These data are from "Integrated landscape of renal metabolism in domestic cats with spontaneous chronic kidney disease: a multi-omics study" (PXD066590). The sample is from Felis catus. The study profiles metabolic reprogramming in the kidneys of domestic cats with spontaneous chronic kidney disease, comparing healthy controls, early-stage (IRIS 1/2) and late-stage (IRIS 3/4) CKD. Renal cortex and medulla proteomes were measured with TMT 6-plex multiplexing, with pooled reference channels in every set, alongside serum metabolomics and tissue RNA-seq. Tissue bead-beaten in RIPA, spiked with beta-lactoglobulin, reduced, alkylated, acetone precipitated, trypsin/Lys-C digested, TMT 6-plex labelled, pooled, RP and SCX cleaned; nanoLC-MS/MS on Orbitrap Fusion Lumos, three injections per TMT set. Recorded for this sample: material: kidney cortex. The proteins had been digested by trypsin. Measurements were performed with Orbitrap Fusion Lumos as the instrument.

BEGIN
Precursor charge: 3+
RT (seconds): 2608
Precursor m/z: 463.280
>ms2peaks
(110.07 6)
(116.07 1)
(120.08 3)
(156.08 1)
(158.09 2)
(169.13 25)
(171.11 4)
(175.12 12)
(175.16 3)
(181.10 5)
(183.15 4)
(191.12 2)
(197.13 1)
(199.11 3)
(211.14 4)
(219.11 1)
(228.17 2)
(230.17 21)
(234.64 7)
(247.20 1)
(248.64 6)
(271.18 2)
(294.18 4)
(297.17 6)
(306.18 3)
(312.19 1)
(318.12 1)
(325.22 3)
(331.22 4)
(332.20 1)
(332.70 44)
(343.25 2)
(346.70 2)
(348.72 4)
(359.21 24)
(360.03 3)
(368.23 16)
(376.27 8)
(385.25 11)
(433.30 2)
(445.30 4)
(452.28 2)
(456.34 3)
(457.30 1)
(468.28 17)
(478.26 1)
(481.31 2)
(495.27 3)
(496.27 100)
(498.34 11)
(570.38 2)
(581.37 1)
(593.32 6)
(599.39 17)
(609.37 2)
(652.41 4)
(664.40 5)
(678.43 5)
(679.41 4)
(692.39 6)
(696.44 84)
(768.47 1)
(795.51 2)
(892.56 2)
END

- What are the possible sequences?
  [TMT6plex]-EHPVPTLPLR, probability 99%

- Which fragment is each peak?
  496.27: b2, 696.44: y6, 169.13: PV-CO internal, 359.21: b1, 230.17: tag ion, 599.39: y5, 468.28: a2, 368.23: y3-NH3, 175.12: y1, 498.34: y4, 385.25: y3, 248.64: b2^2, 692.39: b4, 593.32: b3, 297.17: b3^2, 110.07: imm H, 664.40: a4, 181.10: PT-H2O internal, 678.43: y6-H2O, 211.14: LP internal, 331.22: a1, 348.72: y6^2, 679.41: y6-NH3, 294.18: PVP internal, 171.11: PT-CO internal, 183.15: LP-CO internal, 199.11: PT internal, 346.70: b4^2, 158.09: y1-NH3, 481.31: y4-NH3, 271.18: y2-NH3, 892.56: y8, 795.51: y7, 312.19: PTL internal, 197.13: PV internal, 478.26: b2-H2O, 581.37: y5-H2O

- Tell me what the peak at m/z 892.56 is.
  The peak at m/z 892.56 comes from y8, that is, the last 8 residues (PVPTLPLR), charge 1+.